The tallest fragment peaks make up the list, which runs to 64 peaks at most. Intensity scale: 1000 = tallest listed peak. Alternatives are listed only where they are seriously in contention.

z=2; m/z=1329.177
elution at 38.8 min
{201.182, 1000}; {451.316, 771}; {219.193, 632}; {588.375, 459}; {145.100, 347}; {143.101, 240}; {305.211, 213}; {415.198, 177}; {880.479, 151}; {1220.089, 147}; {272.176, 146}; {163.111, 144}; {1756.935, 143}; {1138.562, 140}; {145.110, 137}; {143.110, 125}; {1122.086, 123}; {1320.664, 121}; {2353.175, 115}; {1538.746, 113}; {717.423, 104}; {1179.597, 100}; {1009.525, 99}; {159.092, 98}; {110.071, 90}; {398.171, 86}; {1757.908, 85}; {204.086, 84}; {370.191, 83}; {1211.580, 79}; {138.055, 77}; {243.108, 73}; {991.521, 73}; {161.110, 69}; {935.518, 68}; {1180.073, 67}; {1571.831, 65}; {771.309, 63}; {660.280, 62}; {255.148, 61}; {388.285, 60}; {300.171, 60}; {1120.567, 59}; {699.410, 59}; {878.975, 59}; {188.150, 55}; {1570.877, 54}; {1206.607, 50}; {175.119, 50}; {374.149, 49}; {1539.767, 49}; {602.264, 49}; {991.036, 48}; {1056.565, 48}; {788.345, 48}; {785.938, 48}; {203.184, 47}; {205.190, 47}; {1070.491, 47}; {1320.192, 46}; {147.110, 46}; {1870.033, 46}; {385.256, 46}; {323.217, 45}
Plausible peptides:
#1 WLDMNQLGEK(itraq8)EEYEHK(itraq8) 99%
Chemical formula: C104[13C]14H181N29[15N]2O36S; Matched intensity: 47%; Bonds covered: 13 of 15; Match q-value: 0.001; Order not fixed by the main ion series: W1-L2, G8-E9
Peaks accounted for: 110.071 -> immonium H, 159.092 -> immonium W, 243.108 -> internal NQ, 272.176 -> a2, 300.171 -> b2, 305.211 -> intact tag, 374.149 -> internal MNQ, 415.198 -> b3, 451.316 -> y1, 588.375 -> y2, 660.280 -> b5, 699.410 -> y3-H2O, 717.423 -> y3, 771.309 -> b6-NH3, 788.345 -> b6, 878.975 -> y9 2+, 880.479 -> y4, 935.518 -> y10 2+, 991.036 -> y11-NH3 2+, 991.521 -> y5-H2O, 1009.525 -> y5, 1056.565 -> y12 2+, 1120.567 -> y6-H2O, 1122.086 -> y13 2+, 1138.562 -> y6, 1179.597 -> y14 2+, 1320.192 -> prec-H2O 2+, 1320.664 -> prec-NH3 2+, 1570.877 -> y7, 1756.935 -> y9, 1870.033 -> y10

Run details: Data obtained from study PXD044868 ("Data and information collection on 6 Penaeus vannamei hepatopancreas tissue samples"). The sample was taken from Penaeus vannamei. The sample: material: hepatopancreas; treatment: white spot syndrome virus infection; time: 12 h post infection. The proteins had been digested by trypsin. Acquired on Q Exactive HF.